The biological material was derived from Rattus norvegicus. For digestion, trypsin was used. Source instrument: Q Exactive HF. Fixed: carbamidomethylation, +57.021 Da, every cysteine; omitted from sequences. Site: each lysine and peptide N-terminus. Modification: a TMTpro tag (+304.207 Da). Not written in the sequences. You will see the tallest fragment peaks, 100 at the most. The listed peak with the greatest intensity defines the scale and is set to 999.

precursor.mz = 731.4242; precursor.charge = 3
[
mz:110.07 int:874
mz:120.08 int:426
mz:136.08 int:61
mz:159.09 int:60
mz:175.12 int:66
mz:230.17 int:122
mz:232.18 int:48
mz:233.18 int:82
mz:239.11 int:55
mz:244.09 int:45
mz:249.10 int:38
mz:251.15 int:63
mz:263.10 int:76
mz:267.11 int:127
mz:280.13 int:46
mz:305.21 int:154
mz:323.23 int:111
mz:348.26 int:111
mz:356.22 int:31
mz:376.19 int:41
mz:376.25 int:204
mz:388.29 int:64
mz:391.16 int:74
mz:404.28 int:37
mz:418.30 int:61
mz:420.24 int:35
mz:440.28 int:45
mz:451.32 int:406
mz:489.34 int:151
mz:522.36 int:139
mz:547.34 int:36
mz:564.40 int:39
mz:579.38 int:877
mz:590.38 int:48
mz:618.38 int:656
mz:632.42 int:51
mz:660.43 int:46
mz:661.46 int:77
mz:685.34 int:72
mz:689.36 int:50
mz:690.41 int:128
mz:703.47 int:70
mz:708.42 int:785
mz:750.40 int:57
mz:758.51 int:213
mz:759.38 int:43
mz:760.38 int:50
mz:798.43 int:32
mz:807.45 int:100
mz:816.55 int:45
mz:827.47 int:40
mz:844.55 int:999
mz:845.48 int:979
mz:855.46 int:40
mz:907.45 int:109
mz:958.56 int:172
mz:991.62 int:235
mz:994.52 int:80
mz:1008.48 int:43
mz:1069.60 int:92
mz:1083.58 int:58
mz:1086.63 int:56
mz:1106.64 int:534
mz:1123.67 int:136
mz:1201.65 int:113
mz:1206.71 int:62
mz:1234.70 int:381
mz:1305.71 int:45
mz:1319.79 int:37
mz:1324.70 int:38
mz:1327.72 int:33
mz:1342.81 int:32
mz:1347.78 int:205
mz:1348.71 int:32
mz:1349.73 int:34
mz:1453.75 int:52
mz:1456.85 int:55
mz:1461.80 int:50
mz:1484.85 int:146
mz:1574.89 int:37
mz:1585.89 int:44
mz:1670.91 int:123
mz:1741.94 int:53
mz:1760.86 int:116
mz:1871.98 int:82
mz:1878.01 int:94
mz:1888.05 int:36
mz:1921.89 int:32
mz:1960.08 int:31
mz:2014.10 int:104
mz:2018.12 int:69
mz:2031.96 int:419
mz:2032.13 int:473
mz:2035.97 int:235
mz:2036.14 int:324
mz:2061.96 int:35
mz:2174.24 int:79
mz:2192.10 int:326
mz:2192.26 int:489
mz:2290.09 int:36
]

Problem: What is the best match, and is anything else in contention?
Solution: ALELLFDQLHEGAK (prob. 99%)

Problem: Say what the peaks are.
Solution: [(110.07, "Imm-H"), (120.08, "Imm-F"), (239.11, "internal-HE-CO"), (244.09, "internal-DQ"), (249.10, "internal-HE-H2O"), (251.15, "internal-LH"), (263.10, "internal-FD"), (267.11, "internal-HE"), (305.21, "whole tag"), (348.26, "a1"), (356.22, "internal-LEL"), (376.19, "internal-LFD"), (376.25, "b1"), (391.16, "internal-FDQ"), (451.32, "y1"), (489.34, "b2"), (522.36, "y2"), (579.38, "y3"), (590.38, "a3"), (618.38, "b3"), (690.41, "y4-H2O"), (708.42, "y4"), (807.45, "b11++"), (816.55, "a5"), (827.47, "y5-H2O"), (844.55, "b5"), (845.48, "y5"), (958.56, "y6"), (991.62, "b6"), (1069.60, "y7-NH3"), (1086.63, "y7"), (1106.64, "b7"), (1201.65, "y8"), (1206.71, "a8"), (1234.70, "b8"), (1319.79, "a9"), (1347.78, "b9"), (1348.71, "y9"), (1456.85, "a10"), (1461.80, "y10"), (1484.85, "b10"), (1574.89, "y11"), (1670.91, "b12"), (1741.94, "b13"), (2192.26, "parent")]

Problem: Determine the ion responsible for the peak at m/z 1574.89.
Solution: That's y11 at m/z 1574.89, in other words the last 11 residues (LLFDQLHEGAK), charge 1+.

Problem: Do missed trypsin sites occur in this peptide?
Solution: There are none.